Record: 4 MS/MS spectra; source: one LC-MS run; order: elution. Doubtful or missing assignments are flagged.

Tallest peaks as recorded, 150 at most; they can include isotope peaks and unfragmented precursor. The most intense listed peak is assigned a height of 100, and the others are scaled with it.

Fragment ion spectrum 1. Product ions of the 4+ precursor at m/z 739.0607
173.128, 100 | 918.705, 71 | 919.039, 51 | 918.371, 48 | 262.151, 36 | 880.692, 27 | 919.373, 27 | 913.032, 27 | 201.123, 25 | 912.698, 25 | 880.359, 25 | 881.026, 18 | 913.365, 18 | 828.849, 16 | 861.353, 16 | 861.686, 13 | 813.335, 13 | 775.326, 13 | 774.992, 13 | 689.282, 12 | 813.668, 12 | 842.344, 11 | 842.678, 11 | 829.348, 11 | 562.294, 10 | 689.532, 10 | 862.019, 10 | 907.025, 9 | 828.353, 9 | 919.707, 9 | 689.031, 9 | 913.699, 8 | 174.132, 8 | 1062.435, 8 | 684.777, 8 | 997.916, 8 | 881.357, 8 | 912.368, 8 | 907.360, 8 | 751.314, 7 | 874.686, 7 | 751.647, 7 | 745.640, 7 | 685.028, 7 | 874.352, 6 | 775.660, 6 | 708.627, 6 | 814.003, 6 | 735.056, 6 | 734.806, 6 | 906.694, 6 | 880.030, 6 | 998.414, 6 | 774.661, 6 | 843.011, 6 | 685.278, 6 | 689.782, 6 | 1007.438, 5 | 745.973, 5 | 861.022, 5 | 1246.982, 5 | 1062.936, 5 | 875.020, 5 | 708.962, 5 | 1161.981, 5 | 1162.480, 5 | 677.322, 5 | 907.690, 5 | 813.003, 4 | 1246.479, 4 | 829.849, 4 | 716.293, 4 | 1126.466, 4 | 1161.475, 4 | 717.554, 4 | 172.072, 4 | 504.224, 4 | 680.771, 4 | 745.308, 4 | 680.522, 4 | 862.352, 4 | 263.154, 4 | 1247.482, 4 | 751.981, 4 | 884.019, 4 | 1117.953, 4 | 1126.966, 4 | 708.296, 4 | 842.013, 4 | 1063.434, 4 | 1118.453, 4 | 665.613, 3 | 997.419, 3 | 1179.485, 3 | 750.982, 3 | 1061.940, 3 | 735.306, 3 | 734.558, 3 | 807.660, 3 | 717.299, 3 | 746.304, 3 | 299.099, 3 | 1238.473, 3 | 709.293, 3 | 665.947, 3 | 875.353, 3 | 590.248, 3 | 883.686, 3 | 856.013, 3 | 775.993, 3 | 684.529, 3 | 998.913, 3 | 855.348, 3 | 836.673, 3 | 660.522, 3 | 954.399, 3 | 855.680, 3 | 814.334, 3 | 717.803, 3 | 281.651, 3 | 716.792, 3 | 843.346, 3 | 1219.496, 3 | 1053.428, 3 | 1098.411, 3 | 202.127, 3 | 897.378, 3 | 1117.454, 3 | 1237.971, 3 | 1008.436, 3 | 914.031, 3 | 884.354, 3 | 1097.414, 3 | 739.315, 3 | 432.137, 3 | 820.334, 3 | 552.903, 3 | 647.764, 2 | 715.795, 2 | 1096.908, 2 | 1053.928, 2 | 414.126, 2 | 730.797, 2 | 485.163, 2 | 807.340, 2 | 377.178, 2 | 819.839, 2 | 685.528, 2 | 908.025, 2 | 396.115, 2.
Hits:
1) SLNGGSDAQESNHPQHN[+0.9840]GDSNEDGKDSR, probability 0.99
Mass error: +1.2 ppm; Intensity explained: 72%; Species: Mus musculus; Neutral mass: 2952.214 Da; Residues whose order the peaks leave open: P14-Q15, G18-D19, S20-E22, G24-K25, S27-R28
Peak assignments:
* 262.15 = y2
* 377.18 = y3
* 562.29 = y5
* 281.65 = y5^2
* 677.32 = y6
* 1007.44 = y9
* 504.22 = y9^2
* 1179.49 = y11
* 590.25 = y11^2
* 647.76 = y12^2
* 716.29 = y13^2
* 828.85 = y15^2
* 552.90 = y15^3
* 897.38 = y16^2
* 954.40 = y17^2
* 997.92 = y18^2
* 665.61 = y18^3
* 1062.44 = y19^2
* 708.63 = y19^3
* 1126.47 = y20^2
* 751.31 = y20^3
* 774.99 = y21^3
* 1219.50 = y22^2
* 813.34 = y22^3
* 842.34 = y23^3
* 861.35 = y24^3
* 880.36 = y25^3
* 660.52 = y25^4
* 918.37 = y26^3
* 689.03 = y26^4
* 717.30 = y27^4
* 201.12 = b2
* 1161.48 = y11-H2O
* 819.84 = y15-H2O^2
* 820.33 = y15-NH3^2
* 1053.43 = y19-H2O^2
* 1117.45 = y20-H2O^2
* 689.28 = b14-NH3^2
* 173.13 = a2
* 734.56 = parent-H2O^4
* 734.81 = parent-NH3^4
* 172.07 = int NG
* 174.13 = a2 iso1
* 202.13 = b2 iso1
* 263.15 = y2 iso1
* 665.95 = y18^3 iso1
* 689.78 = b14-NH3^2 iso1
* 708.96 = y19^3 iso1
* 709.29 = y19^3 iso2
* 716.79 = y13^2 iso1
* 717.55 = y27^4 iso1
* 717.80 = y27^4 iso2
* 735.06 = parent-NH3^4 iso1
* 735.31 = parent-NH3^4 iso2
* 751.65 = y20^3 iso1
* 751.98 = y20^3 iso2
* 775.33 = y21^3 iso1
* 775.66 = y21^3 iso2
* 775.99 = y21^3 iso3
* 813.67 = y22^3 iso1
* 814.00 = y22^3 iso2
* 814.33 = y22^3 iso3
* 829.35 = y15^2 iso1
* 829.85 = y15^2 iso2
* 842.68 = y23^3 iso1
* 843.01 = y23^3 iso2
* 843.35 = y23^3 iso3
* 861.69 = y24^3 iso1
* 862.02 = y24^3 iso2
* 862.35 = y24^3 iso3
* 880.69 = y25^3 iso1
* 881.03 = y25^3 iso2
* 881.36 = y25^3 iso3
* 918.71 = y26^3 iso1
* 919.04 = y26^3 iso2
* 919.37 = y26^3 iso3
* 998.41 = y18^2 iso1
* 998.91 = y18^2 iso2
* 1008.44 = y9 iso1
* 1053.93 = y19-H2O^2 iso1
* 1062.94 = y19^2 iso1
* 1063.43 = y19^2 iso2
* 1117.95 = y20-H2O^2 iso1
* 1118.45 = y20-H2O^2 iso2
* 1126.97 = y20^2 iso1
* 1162.48 = y11-H2O iso1

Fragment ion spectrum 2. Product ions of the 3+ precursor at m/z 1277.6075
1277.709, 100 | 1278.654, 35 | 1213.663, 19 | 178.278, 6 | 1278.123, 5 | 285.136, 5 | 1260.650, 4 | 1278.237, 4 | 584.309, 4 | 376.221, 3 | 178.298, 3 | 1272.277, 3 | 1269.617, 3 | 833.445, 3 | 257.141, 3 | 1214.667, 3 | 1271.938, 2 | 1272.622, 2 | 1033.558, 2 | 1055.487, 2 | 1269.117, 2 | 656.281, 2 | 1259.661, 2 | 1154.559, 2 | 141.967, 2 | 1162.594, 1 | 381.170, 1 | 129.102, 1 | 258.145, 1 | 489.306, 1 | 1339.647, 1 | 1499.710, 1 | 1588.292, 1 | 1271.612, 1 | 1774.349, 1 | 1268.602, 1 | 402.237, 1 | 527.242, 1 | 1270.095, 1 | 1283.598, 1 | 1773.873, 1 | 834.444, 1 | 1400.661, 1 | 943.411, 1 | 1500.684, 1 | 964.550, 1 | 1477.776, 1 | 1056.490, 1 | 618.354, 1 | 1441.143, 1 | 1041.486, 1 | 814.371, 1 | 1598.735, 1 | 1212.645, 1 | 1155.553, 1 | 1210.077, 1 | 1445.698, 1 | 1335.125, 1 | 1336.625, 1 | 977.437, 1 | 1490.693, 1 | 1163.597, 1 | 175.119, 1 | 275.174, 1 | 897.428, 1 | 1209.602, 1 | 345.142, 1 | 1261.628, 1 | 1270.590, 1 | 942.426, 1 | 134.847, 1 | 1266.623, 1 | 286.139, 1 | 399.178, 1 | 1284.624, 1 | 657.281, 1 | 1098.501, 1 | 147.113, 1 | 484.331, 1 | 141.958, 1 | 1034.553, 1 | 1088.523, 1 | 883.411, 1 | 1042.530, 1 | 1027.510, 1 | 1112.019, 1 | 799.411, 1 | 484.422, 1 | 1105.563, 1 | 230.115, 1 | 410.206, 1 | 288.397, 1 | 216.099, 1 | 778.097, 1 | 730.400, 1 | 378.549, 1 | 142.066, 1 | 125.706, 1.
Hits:
1) HFNQEGTQLVEESVGHC[+57.0215]SSLNSNLETVSQEITQK with an M+1 precursor, probability 0.80
2) HFNQEGTQLVEESVGHC[+57.0215]SSLN[+0.9840]SNLETVSQEITQK, probability 0.10
3) HFNQEGTQLVEESVGHC[+57.0215]SSLNSN[+0.9840]LETVSQEITQK, probability 0.05
Species: Mus musculus; Neutral mass: 3829.801 Da (M+1 peak)
Peak assignments, assuming the first:
* 147.11 = y1
* 275.17 = y2
* 376.22 = y3
* 489.31 = y4
* 618.35 = y5
* 833.45 = y7
* 1033.56 = y9
* 1162.59 = y10
* 1209.60 = y22^2
* 285.14 = b2
* 399.18 = b3
* 527.24 = b4
* 656.28 = b5
* 942.43 = b8
* 1055.49 = b9
* 1154.56 = b10
* 1283.60 = b11
* 1598.74 = b14
* 129.10 = y1-H2O
* 1773.87 = y16-NH3
* 1499.71 = y27-H2O^2
* 381.17 = b3-H2O
* 1112.02 = b20-NH3^2
* 1441.14 = b26-NH3^2
* 1490.69 = b27-NH3^2
* 257.14 = a2
* 1271.61 = parent-NH3^3
* 345.14 = int SQE
* 286.14 = b2 iso1
* 657.28 = b5 iso1
* 834.44 = y7 iso1
* 1034.55 = y9 iso1
* 1056.49 = b9 iso1
* 1155.55 = b10 iso1
* 1163.60 = y10 iso1
* 1271.94 = parent-NH3^3 iso1
* 1272.28 = parent-NH3^3 iso2
* 1272.62 = parent-NH3^3 iso3

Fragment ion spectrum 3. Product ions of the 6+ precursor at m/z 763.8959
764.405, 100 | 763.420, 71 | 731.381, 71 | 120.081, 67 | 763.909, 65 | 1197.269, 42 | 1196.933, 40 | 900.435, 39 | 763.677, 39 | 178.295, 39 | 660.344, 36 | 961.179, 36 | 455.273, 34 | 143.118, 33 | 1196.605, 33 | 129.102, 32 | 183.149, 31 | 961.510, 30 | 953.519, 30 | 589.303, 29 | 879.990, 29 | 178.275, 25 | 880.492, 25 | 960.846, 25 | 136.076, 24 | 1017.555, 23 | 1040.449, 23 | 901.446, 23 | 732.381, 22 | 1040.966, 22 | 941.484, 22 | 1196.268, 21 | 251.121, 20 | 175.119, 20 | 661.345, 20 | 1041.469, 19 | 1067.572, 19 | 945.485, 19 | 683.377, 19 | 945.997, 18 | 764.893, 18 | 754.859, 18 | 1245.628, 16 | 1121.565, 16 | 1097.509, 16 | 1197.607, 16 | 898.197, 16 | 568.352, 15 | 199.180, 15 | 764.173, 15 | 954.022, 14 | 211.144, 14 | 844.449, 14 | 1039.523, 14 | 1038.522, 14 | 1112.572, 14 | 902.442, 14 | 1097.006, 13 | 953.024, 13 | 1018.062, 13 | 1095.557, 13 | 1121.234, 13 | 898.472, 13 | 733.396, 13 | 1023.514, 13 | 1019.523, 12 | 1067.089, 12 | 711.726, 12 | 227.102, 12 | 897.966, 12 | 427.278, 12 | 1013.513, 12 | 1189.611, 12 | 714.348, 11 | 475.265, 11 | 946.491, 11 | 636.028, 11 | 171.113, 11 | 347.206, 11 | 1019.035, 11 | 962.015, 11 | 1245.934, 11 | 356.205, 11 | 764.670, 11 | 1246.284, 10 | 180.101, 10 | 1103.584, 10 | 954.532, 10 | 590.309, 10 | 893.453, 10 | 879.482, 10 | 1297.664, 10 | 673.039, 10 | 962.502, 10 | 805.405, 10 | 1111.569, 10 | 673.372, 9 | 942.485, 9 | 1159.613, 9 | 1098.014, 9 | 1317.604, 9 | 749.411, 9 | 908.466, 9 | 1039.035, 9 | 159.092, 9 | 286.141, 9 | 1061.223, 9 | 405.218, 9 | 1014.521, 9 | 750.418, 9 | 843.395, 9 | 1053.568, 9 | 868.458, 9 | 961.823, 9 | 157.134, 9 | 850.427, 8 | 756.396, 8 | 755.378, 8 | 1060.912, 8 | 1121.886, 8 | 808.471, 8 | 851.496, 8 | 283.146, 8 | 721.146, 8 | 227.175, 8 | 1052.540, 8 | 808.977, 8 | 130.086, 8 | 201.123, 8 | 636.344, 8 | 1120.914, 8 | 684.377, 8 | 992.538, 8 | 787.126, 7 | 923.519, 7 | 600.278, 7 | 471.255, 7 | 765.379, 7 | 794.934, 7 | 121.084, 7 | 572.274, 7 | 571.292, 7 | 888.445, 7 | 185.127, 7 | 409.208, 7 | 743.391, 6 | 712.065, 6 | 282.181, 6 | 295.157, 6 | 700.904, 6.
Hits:
1) RAQVLDC[+57.0215]GLQEQLWPHMESLRPRPSVYIPEFIAANQTAR with an M+1 precursor, probability 0.98
Intensity explained: 33%; Species: Mus musculus; Neutral mass: 4577.332 Da (M+1 peak); Residues whose order the peaks leave open: R1-Q3, E11-L13, H16-I28, P29-E30, T37-A38
Peak assignments:
* 175.12 = y1
* 347.21 = y3
* 475.27 = y4
* 589.30 = y5
* 295.16 = y5^2
* 660.34 = y6
* 731.38 = y7
* 844.45 = y8
* 960.85 = y25^3
* 1245.63 = y32^3
* 356.21 = b3
* 455.27 = b4
* 568.35 = b5
* 683.38 = b6
* 900.44 = b8
* 1013.51 = b9
* 571.29 = b10^2
* 756.40 = b13^2
* 897.97 = b15^2
* 1120.91 = b28^3
* 1196.27 = b30^3
* 572.27 = y5-NH3
* 714.35 = y7-NH3
* 427.28 = a4
* 120.08 = immonium F
* 136.08 = immonium Y
* 159.09 = immonium W
* 121.08 = immonium F iso1
* 590.31 = y5 iso1
* 661.35 = y6 iso1
* 684.38 = b6 iso1
* 732.38 = y7 iso1
* 898.47 = b15^2 iso1
* 961.18 = y25^3 iso1
* 961.51 = y25^3 iso2
* 1014.52 = b9 iso1
* 1196.61 = b30^3 iso1
* 1196.93 = b30^3 iso2
* 1197.27 = b30^3 iso3

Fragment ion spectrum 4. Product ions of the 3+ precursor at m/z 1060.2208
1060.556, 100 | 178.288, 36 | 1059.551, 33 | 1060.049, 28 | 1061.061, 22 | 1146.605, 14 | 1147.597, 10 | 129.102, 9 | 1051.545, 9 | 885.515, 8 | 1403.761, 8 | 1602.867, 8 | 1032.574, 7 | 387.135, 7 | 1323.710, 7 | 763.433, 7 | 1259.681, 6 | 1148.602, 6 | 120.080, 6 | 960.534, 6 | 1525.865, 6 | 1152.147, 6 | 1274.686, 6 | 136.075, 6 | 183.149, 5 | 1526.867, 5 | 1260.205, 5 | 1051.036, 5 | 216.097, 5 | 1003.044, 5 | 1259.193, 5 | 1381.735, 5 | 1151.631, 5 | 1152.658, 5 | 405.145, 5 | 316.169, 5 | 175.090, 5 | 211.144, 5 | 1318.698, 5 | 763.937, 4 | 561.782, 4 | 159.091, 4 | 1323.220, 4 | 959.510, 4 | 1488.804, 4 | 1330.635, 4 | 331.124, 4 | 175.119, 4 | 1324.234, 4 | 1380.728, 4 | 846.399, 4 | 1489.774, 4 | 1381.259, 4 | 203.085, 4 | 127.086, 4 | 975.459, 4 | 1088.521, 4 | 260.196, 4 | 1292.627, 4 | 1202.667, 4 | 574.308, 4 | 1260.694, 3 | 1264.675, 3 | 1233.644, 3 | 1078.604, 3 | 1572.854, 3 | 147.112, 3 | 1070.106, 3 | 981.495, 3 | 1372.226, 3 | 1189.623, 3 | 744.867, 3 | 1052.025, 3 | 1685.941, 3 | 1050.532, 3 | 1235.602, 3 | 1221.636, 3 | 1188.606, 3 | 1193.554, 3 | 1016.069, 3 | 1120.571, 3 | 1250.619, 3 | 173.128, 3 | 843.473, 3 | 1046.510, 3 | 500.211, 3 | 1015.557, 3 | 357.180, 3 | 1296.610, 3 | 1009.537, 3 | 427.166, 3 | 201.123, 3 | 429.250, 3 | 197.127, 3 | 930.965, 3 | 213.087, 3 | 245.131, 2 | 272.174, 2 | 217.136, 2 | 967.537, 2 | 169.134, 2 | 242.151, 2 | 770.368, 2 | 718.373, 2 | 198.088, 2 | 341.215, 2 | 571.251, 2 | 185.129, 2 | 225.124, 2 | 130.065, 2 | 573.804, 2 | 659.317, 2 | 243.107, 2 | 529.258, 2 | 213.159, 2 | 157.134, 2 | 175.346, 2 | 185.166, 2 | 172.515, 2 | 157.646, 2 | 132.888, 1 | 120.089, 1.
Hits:
1) AMSQDGASQFQEVILQELELSVKKELEK with an M+1 precursor, probability 0.65
Neutral mass: 3177.641 Da (M+1 peak)
Peak assignments:
* 147.11 = y1
* 1572.85 = y13
* 1685.94 = y14
* 843.47 = y14^2
* 1151.63 = y19^2
* 1259.19 = y21^2
* 1323.22 = y23^2
* 1380.73 = y24^2
* 203.09 = b2
* 129.10 = y1-H2O
* 130.07 = y2-NH3^2
* 1372.23 = y24-NH3^2
* 175.09 = a2
* 120.08 = immonium F

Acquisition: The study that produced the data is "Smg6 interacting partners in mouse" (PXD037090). Sample species: Mus musculus. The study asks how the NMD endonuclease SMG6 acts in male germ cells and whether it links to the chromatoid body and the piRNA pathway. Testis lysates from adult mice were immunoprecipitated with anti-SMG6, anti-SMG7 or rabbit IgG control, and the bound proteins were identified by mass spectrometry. Sample conditions: material: chromatoid body from testis; genotype: Smg6 germ-cell conditional knockout (Ngn3-Cre); extract: DDX4 immunoprecipitation (chromatoid body isolation). The protein sample was treated with trypsin for digestion. MS2 spectra: HCD, acquired on LTQ Orbitrap Elite.